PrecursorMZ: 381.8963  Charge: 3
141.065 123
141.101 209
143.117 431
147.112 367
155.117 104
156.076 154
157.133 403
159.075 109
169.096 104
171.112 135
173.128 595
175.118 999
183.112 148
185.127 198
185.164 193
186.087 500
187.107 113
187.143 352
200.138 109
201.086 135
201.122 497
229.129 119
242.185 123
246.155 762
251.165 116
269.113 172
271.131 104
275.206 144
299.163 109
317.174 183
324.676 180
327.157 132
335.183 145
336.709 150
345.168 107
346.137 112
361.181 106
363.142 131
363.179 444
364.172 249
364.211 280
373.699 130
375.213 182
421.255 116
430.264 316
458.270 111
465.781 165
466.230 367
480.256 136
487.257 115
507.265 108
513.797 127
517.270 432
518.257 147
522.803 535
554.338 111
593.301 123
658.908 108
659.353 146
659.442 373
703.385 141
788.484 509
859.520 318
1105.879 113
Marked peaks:
- y_1, 147.112
- y_2, 275.206
- y_6, 659.442
- y_7, 788.484
- y_8, 859.520
- y_8 2+, 430.264
- y_9 2+, 465.781
- y_11 2+, 522.803
- y_8-H2O 2+, 421.255
- y_11-H2O 2+, 513.797
- int GGA, 186.087
Suggested sequence: VGGAAQ[Deamidated]TGLIKK, near certain
Modified residues: deamidation on Q6
Molecular formula: C50H90N14O16
Monoisotopic mass: 1142.6659 Da
Bond coverage: 7 of 11
Order not shown by the fragments: T7-I10

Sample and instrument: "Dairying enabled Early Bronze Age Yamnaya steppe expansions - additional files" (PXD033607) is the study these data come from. Sample details: organism: Homo sapiens; material: dental calculus. Digestion was done with trypsin. These are HCD spectra acquired on Q Exactive HF.